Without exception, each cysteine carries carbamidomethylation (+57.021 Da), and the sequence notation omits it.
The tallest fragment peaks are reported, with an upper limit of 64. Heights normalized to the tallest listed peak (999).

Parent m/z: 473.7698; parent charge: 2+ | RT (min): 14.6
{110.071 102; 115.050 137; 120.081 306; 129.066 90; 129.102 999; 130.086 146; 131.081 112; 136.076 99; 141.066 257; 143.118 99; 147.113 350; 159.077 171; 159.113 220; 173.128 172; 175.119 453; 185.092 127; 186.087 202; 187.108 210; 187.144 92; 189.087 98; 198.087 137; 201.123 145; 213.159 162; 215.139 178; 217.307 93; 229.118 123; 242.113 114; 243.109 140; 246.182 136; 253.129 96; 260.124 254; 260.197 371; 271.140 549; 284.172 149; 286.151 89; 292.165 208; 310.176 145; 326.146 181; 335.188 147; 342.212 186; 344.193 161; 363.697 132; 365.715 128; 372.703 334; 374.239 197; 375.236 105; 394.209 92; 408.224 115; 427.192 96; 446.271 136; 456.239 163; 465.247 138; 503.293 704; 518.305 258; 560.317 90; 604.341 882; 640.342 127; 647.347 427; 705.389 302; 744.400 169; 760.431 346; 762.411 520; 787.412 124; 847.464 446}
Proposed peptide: VSLETK(gg)R
P(correct): 0.99
Modifications: a diglycine remnant of ubiquitin on K6 | Elemental formula: C39H71N13O14 | Calculated monoisotopic mass: 945.5243 Da | Explained intensity: 17% | Protein's organism: Phaffia rhodozyma
Peak assignments:
m/z 175.119: y1
m/z 518.305: y3
m/z 647.347: y4
m/z 760.431: y5
m/z 847.464: y6
m/z 187.108: b2
m/z 159.113: a2

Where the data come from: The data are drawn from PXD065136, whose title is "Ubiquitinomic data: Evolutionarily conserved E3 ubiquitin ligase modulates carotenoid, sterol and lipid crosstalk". Species: Phaffia rhodozyma. Experimental condition: strain: CBS 6938; genotype: wild type; material: cells; time: 12 h culture; extract: K-ε-GG ubiquitin remnant peptide enrichment. Digestion of the proteins employed trypsin. The mass spectrometer used was Q Exactive HF-X, with HCD as the fragmentation method.